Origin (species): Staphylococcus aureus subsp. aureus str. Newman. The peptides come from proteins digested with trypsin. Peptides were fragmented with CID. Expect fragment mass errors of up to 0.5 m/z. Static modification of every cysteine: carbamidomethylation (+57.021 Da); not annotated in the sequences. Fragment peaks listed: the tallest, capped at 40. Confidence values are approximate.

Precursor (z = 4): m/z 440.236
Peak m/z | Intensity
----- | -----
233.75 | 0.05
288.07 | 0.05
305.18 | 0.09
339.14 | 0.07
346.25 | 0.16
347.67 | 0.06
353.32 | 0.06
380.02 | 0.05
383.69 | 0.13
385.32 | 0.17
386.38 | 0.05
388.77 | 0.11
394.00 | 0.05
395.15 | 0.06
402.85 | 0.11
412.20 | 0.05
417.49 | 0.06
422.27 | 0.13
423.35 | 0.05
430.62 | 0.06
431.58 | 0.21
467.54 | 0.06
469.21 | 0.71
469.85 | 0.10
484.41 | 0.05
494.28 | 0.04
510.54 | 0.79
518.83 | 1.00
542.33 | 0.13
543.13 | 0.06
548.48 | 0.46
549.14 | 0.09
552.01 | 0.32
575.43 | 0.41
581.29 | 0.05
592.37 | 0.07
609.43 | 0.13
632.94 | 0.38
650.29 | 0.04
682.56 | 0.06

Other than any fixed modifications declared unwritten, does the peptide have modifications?
Yes, it carries a heavy SILAC label on R3, a heavy SILAC label on R9 and a heavy SILAC label on R14.

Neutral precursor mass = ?
Evaluating 4 × (m/z − 1.00728) gives 1756.915 Da.

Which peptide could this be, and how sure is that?
* NNR(+10.01)VDIVDR(+10.01)DVWAR(+10.01) - 0.99

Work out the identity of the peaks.
b5 2+ = 305.18, y8 3+ = 346.25, b3 = 395.15, y10 3+ = 422.27, y7 2+ or b8 2+ = 469.21, b4 = 494.28, y8 2+ = 518.83, b9 2+ = 552.01, y9 2+ = 575.43, b10 2+ or b5 = 609.43, y10 2+ = 632.94, y11 2+ = 682.56

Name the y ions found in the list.
y8, y9, y10 and y11.